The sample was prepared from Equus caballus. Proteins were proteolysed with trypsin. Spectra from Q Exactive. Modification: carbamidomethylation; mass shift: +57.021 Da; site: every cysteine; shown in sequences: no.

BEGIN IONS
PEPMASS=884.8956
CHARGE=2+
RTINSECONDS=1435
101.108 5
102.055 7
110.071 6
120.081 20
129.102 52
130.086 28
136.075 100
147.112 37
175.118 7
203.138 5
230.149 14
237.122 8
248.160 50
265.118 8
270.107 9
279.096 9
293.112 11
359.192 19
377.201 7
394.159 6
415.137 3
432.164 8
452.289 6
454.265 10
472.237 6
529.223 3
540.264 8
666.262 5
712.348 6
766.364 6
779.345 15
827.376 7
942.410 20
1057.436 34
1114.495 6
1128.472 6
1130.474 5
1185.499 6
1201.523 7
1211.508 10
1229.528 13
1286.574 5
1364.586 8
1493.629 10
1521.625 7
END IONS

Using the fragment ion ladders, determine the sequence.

Precursor m/z 884.8956 at 2+ works out to 1767.777 Da neutral mass.

Beginning at water plus a proton (19.018), read the y ions from the C-terminus:
y1 147.112: +128.094 = K
y2 248.160: +101.048 = T
y3 377.201: +129.041 = E
y4 540.264: +163.063 = Y
y6 712.348: +172.084 = a gap consistent with A + T
y7 827.376: +115.028 = D
Last y ion to whole peptide (MH+): 941.41 = an unresolved gap

Here is the b series, read from the N-terminus and starting from a proton (1.007):
b ion 432.164: +431.157 = an unresolved gap
b ion 666.262: +234.098 = a gap consistent with A + Y, or F + S, or H + P
b ion 779.345: +113.083 = L/I
b ion 942.410: +163.065 = Y
b ion 1057.436: +115.026 = D
b ion 1128.472: +71.036 = A
b ion 1229.528: +101.056 = T
b ion 1521.625: +292.097 = a gap consistent with E + Y
Whole peptide (MH+, less water) minus the last b ion: 229.15 = a gap consistent with K + T

Combined: {431.157}{234.098}LYDATYETK. These steps give only the mass of each gap. Mass does not tell L from I, so L stands for either.

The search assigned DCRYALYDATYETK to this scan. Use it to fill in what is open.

431.157 Da is DC[+57.0215]R, whose residues add up to 431.159.
234.098 Da is YA, whose residues add up to 234.100.
Its calculated mass is 1767.777 Da, and the precursor gives 1767.777.

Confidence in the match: 0.99
Peak labels: immonium K 101.108, immonium E 102.055, y1-H2O+ 129.102, y1-NH3+ 130.086, immonium Y 136.075, y1+ 147.112, y2-H2O+ 230.149, TY-CO internal 237.122, y2+ 248.160, TY internal 265.118, YD internal 279.096, YE internal 293.112, y3-H2O+ 359.192, y3+ 377.201, TYE internal 394.159, b3-NH3+ 415.137, b3+ 432.164, b8++ 529.223, y4+ 540.264, b5+ 666.262, y6+ 712.348, b6+ 779.345, y7+ 827.376, b7+ 942.410, b8+ 1057.436, b9+ 1128.472, a10+ 1201.523, b10-H2O+ 1211.508, b10+ 1229.528, a12+ 1493.629, b12+ 1521.625